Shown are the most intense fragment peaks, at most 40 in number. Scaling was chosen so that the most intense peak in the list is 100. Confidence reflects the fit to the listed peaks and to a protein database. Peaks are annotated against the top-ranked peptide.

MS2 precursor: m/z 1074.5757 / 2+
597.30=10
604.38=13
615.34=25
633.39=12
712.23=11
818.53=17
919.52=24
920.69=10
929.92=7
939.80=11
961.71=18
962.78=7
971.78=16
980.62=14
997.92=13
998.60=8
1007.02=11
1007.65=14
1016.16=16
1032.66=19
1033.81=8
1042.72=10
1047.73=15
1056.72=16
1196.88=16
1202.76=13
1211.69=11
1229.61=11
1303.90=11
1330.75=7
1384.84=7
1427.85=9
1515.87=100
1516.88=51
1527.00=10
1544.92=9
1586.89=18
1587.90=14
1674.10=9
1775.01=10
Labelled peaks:
604.38	y6
615.34	b6-H2O
633.39	b6
818.53	y8
919.52	y9
920.69	y9 13C
929.92	b18++
961.71	y19++
980.62	b19++
1016.16	b20++
1032.66	y10
1033.81	y10 13C
1202.76	y12
1211.69	b12-H2O
1229.61	b12
1303.90	y13
1330.75	b13
1515.87	y15
1516.88	y15 13C
1544.92	b15
1586.89	y16
1587.90	y16 13C
1775.01	y18
Call: IIM[+15.9949]TSAPDTGLLTTIKGETAV, 0.99
Mods: oxidation on M3 | Intensity explained: 69% | Backbone bonds with an ion: 13 of 20 | Neutral mass: 2147.137 Da | Residues the ladder does not order: T4-S5, P7-D8, G10-L11, T14-I15, K16-E18

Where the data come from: The sample was taken from Magallana gigas. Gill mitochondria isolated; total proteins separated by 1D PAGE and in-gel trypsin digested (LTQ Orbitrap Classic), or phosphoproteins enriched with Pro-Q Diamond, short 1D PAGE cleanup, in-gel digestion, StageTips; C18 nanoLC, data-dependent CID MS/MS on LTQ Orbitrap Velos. Experimental condition: material: gill mitochondria; extract: phosphoprotein-enriched mitochondrial proteins. Digestion enzyme: trypsin. The fragment scans are low resolution (about ±0.5 m/z).